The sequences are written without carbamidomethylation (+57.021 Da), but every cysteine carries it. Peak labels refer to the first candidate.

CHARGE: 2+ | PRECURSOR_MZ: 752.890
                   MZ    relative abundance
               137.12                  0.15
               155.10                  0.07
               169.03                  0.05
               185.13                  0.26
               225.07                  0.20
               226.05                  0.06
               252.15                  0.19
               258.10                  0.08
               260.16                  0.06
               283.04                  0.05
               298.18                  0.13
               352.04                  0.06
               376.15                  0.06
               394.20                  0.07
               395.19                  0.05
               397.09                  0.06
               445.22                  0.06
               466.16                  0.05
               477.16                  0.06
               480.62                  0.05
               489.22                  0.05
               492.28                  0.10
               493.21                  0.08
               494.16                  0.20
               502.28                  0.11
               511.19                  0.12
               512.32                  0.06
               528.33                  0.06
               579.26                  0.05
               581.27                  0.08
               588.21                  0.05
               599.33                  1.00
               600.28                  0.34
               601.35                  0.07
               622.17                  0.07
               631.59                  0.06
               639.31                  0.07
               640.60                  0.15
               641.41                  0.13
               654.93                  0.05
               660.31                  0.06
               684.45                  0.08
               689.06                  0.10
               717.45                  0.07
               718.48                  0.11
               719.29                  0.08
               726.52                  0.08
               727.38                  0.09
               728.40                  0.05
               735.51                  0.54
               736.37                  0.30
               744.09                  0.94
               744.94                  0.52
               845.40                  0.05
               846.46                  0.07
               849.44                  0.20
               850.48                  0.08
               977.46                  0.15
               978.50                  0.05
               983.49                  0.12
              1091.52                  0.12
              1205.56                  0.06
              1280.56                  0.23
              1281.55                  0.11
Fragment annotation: 185.13 = y1 +R[+10.0083] | 298.18 = y2 +L | 445.22 = y3 +F | 502.28 = y4 +G | 599.33 = y5 +P | 735.51 = y6 +K[+8.0142] | 849.44 = y7 +N | 977.46 = y8 +Q | 489.22 = y8^2 | 1091.52 = y9 +N | 1205.56 = y10 +N | 660.31 = y11^2 +N | 689.06 = y12^2 +G | 528.33 = b5 | 581.27 = y5-18 | 717.45 = y6-18 | 718.48 = y6-17 | 169.03 = b2-17 | 283.04 = b3-17 | 397.09 = b4-17 | 511.19 = b5-17 | 639.31 = b6-17 | 744.09 = precursor-18^2 | 600.28 = y5 iso1 | 736.37 = y6 iso1 | 850.48 = y7 iso1 | 978.50 = y8 iso1
What it could be:
1. QGNNNQNK[+8.0142]PGFLR[+10.0083] (prob. 99%)
Modifications: a heavy SILAC label on K8 and a heavy SILAC label on R13
Elemental formula: C50[13C]12H99N17[15N]6O20
Organism: Homo sapiens
Observed mass: 1503.765 Da

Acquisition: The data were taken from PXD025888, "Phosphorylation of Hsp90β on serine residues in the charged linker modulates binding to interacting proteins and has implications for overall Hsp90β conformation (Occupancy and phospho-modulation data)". Species sampled: Homo sapiens. Which instrument? Orbitrap Fusion. Fragment masses are of low resolution, good to about 0.5 m/z.